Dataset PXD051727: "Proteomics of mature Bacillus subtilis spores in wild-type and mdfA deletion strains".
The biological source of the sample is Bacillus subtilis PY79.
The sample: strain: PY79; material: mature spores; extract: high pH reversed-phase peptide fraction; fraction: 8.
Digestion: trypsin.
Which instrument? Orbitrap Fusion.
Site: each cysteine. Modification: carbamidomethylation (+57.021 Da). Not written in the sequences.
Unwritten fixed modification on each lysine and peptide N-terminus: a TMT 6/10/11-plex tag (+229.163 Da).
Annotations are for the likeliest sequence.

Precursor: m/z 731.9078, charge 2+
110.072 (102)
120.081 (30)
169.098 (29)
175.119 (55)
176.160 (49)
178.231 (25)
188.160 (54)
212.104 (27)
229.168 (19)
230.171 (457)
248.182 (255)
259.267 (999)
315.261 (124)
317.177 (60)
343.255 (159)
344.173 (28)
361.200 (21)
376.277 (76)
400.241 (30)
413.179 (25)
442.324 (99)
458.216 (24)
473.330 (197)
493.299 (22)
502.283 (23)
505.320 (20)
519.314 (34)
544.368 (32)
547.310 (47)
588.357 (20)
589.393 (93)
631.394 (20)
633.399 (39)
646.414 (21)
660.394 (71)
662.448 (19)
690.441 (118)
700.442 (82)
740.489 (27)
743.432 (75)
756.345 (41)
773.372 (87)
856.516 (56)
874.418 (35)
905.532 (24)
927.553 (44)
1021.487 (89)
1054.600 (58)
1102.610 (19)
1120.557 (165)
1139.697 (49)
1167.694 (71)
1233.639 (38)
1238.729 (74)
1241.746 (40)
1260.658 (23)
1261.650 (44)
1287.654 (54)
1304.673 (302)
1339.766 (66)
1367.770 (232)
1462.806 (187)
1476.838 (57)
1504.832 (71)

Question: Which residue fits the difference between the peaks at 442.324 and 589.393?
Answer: The step is 147.069; phenylalanine (F) has residue mass 147.068 and matches it.

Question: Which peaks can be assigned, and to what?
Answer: [(175.119, "y1"), (361.200, "y2"), (773.372, "y6"), (874.418, "y7"), (1021.487, "y8"), (1120.557, "y9"), (343.255, "b1"), (442.324, "b2"), (589.393, "b3"), (690.441, "b4"), (1102.610, "b8"), (344.173, "y2-NH3"), (458.216, "y3-NH3"), (756.345, "y6-NH3"), (315.261, "a1"), (662.448, "a4"), (1462.806, "prec"), (413.179, "internal PNSN"), (120.081, "Imm-F"), (230.171, "cleaved tag")]

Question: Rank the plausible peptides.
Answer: IVFTPNSNWR
Certainty: highly likely

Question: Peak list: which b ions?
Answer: b1, b2, b3, b4 and b8.

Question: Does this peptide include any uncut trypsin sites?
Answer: Missed sites: 0.